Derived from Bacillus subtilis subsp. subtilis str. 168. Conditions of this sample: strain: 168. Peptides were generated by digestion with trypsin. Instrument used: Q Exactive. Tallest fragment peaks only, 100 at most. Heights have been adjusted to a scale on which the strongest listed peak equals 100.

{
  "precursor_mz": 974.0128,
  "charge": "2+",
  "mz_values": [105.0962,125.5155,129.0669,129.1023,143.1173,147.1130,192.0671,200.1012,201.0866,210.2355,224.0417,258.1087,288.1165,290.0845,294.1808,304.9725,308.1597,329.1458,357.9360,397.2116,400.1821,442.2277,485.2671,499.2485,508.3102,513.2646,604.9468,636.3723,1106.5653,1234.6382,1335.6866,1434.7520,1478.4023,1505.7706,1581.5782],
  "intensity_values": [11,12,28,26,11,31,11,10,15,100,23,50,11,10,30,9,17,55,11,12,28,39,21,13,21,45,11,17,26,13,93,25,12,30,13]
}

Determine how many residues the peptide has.
Number of residues: 19.

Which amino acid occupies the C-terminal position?
Lysine (K).

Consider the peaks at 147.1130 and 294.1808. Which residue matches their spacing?
That is a gap of 147.0678, so it matches phenylalanine (F) (residue mass 147.0684).

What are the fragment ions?
y1 +K (147.1130) | y2 +F (294.1808) | y4 +TI (508.3102) | y5 +Q (636.3723) | y10 (1106.5653) | y11 +Q (1234.6382) | y12 +T (1335.6866) | y13 +V (1434.7520) | y14 +A (1505.7706) | b2 +GA (129.0669) | b3 +E (258.1087) | b4 +A (329.1458) | b5 +L (442.2277) | b6 +A (513.2646) | y1-H2O (129.1023) | a6 (485.2671) | internal AE (201.0866)

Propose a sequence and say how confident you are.
GAEALAVTQNGEAVQTIFK
Confidence in the match: 99%
Could also be: nothing close

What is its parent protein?
Uncharacterized aromatic compound monooxygenase YhjG (yhjG, O07561), residues 122 to 140.

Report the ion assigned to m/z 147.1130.
The peak at m/z 147.1130 is assigned to y1, which represents the last residue (K), charge 1+.

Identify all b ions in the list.
b2, b3, b4, b5 and b6.